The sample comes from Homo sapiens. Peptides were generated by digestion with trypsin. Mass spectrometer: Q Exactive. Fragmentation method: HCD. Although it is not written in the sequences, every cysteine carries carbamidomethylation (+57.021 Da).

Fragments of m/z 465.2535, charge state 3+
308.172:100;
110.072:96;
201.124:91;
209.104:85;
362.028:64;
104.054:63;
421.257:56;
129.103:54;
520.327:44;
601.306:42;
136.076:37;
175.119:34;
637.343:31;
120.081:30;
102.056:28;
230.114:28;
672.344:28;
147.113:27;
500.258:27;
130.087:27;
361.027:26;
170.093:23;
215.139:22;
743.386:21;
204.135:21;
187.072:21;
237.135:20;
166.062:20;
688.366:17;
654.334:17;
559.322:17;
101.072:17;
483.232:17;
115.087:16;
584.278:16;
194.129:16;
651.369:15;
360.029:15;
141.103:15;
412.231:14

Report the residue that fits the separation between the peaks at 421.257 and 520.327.
That is a gap of 99.070, so it matches valine (V) (residue mass 99.068).

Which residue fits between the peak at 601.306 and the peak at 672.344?
The step is 71.038; alanine (A) has residue mass 71.037 and matches it.

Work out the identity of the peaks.
308.17 = b3+; 110.07 = Imm-H; 209.10 = b2+; 104.05 = Imm-M; 421.26 = b4+; 520.33 = b5+; 601.31 = y5+; 230.11 = y2+; 672.34 = y6+; 500.26 = y4+; 743.39 = y7+; 237.14 = int. HV; 654.33 = y6-H2O+; 483.23 = y4-NH3+; 584.28 = y5-NH3+; 651.37 = b6+

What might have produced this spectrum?
AHVIVMAATNRPN
Confidence: 99%